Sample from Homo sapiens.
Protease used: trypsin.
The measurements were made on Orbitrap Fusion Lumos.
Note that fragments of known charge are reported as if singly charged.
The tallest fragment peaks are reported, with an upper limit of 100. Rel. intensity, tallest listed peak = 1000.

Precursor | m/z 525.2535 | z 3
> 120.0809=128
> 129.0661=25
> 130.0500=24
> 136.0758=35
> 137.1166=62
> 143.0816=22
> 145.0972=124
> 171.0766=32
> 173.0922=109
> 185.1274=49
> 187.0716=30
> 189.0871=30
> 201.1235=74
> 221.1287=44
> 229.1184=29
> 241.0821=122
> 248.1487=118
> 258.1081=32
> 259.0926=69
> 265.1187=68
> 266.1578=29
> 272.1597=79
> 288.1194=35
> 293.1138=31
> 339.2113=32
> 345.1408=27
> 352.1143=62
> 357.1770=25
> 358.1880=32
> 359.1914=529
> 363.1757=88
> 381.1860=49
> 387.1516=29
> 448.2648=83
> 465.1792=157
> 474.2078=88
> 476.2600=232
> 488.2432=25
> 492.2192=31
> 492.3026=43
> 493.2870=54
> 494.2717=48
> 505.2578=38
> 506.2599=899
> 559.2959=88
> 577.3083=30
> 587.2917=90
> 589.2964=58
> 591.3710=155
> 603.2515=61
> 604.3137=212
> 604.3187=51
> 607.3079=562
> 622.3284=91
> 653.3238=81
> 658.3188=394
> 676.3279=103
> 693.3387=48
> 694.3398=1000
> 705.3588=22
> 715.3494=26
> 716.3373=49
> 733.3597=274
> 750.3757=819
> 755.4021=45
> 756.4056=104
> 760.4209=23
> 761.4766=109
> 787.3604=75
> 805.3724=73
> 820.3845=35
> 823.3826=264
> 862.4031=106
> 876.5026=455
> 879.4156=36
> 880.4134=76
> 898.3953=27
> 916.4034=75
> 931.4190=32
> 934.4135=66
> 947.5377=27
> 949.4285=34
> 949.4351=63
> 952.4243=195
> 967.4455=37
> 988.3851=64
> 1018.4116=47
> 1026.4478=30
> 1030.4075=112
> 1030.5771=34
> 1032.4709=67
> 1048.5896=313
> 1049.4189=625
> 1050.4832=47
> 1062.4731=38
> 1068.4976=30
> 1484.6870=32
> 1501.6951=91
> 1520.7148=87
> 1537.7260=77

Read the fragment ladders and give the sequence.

The uncharged mass of the precursor at m/z 525.2535 (3+) is 1572.739 Da.

Series: y; read from: C-terminus; start: water plus a proton (19.018):
y1 185.1274: +166.1096 = R(+10.01)
y2 272.1597: +87.0323 = S
y3 359.1914: +87.0317 = S
y4 506.2599: +147.0685 = F
y5 607.3079: +101.0480 = T
y6 694.3398: +87.0319 = S
y7 823.3826: +129.0428 = E
y8 952.4243: +129.0417 = E
Gap between the last y ion and the whole peptide (MH+): 621.32 = a gap, not read here

We read the b series from the N-terminus, starting from a proton (1.007):
b2 266.1578: +265.1505 = a gap that may be H + K (this step gives no order)
b3 381.1860: +115.0282 = D
b4 494.2717: +113.0857 = L/I
b5 622.3284: +128.0567 = Q
b7 880.4134: +258.0850 = a mass that would fit E + E
b8 967.4455: +87.0321 = S
b9 1068.4976: +101.0521 = T

Reading, N- to C-terminus: [gap 265.1505]DLQEESTFSSR(+10.01) (unresolved stretches are given as masses). Leu and Ile weigh the same, so both are written L.

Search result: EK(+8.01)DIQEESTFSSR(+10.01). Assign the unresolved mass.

265.1505 = EK(+8.01) (calculated 265.152)
Whole peptide: calculated 1572.739 Da, measured 1572.739.

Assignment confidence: 99%
Labelled peaks: 694.34 = y6, 506.26 = y4, 607.31 = y5, 359.19 = y3, 733.36 = b6-18, 823.38 = y7, 476.26 = b4-18, 952.42 = y8, 120.08 = Imm-F, 241.08 = EE-18 internal, 248.15 = b2-18, 862.40 = b7-18, 676.33 = y6-18, 622.33 = b5, 363.18 = b3-18, 272.16 = y2, 880.41 = b7, 201.12 = DI-28 internal, 805.37 = y7-18, 259.09 = EE internal, 934.41 = y8-18, 949.44 = b8-18, 589.30 = y5-18, 493.29 = K(+8.01)DIQ internal, 604.32 = b5-18, 381.19 = b3, 185.13 = y1, 494.27 = b4, 1050.48 = b9-18, 1062.47 = y9-18, 967.45 = b8, 258.11 = QE internal, 171.08 = ST-18 internal, 189.09 = ST internal, 1068.50 = b9, 266.16 = b2, 229.12 = DI internal, 387.15 = QEE internal, 357.18 = DIQ internal, 488.24 = y4-18